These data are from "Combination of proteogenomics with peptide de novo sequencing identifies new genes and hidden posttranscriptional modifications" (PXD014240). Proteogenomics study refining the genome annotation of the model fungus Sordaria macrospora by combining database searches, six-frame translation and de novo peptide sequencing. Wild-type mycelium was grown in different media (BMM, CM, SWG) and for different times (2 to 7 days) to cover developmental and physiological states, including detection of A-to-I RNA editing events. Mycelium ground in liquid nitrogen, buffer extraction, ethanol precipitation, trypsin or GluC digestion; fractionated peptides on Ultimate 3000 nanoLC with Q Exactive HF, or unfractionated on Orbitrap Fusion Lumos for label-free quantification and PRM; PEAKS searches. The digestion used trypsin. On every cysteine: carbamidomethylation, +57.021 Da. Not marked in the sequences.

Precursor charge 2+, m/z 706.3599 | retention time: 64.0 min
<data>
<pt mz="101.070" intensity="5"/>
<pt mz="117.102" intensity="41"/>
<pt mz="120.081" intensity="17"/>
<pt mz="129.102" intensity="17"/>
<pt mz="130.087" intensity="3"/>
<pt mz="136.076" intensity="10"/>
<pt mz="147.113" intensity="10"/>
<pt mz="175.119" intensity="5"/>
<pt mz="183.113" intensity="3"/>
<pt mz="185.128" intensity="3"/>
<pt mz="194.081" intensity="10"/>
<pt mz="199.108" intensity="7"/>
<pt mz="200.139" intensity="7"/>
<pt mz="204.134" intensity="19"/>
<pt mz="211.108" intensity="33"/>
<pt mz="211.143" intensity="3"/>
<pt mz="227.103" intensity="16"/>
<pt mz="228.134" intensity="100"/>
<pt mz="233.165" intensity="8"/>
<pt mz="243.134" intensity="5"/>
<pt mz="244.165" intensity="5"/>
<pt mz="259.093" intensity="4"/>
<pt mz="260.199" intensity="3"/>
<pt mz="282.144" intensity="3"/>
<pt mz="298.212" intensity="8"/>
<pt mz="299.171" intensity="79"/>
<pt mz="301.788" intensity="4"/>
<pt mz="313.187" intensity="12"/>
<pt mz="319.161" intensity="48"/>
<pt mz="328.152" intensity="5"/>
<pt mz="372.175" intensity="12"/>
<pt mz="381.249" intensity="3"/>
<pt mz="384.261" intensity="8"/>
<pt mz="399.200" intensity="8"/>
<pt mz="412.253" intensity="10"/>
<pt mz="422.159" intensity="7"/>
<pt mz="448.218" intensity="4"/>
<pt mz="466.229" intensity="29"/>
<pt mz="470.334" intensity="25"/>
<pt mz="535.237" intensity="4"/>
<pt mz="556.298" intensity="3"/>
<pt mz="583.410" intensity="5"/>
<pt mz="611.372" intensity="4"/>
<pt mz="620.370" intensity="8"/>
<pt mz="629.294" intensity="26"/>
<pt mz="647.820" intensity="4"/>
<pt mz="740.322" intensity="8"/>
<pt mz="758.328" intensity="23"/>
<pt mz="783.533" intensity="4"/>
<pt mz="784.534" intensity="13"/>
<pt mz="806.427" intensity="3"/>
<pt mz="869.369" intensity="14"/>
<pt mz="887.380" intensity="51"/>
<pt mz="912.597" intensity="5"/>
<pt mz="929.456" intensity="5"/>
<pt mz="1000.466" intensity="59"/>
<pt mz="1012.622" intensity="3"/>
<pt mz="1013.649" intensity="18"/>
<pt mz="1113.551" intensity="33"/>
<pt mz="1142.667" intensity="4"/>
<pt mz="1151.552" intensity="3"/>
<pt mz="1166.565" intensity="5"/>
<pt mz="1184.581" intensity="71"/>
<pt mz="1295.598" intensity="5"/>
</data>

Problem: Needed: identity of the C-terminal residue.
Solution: K, that is, lysine.

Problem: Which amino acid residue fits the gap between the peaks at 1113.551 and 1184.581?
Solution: The residue mass of alanine (A) is 71.037, which matches the gap of 71.030.

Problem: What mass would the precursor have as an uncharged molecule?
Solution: In daltons, 1410.705, from (m/z − 1.00728) × 2.

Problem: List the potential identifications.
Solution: VQALIEEYFN[+0.9840]GK 0.99

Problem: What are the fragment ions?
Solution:
228.134	b2
299.171	b3
1184.581	y10
1000.466	y8
887.380	y7
319.161	y3
1113.551	y9
211.108	b2-NH3
466.229	y4
629.294	y5
758.328	y6
204.134	y2
120.081	imm F
129.102	y1-H2O
869.369	y7-H2O
372.175	internal-IEE
313.187	internal-QAL
412.253	b4
147.113	y1
136.076	imm Y
384.261	a4
298.212	internal-ALI
740.322	y6-H2O
200.139	a2
422.159	internal-EEY
929.456	b8-NH3
243.134	internal-IE
1166.565	y10-H2O
101.070	imm Q
535.237	internal-IEEY
448.218	y4-H2O
259.093	internal-EE
647.820	y11-H2O++
130.087	y1-NH3
282.144	b3-NH3
185.128	internal-AL

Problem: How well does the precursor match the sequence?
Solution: Calculated m/z 706.3588 implies an error of +1.5 ppm.

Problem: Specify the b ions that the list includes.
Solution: b2, b3 and b4.

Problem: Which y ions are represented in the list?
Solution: y1, y2, y3, y4, y5, y6, y7, y8, y9 and y10.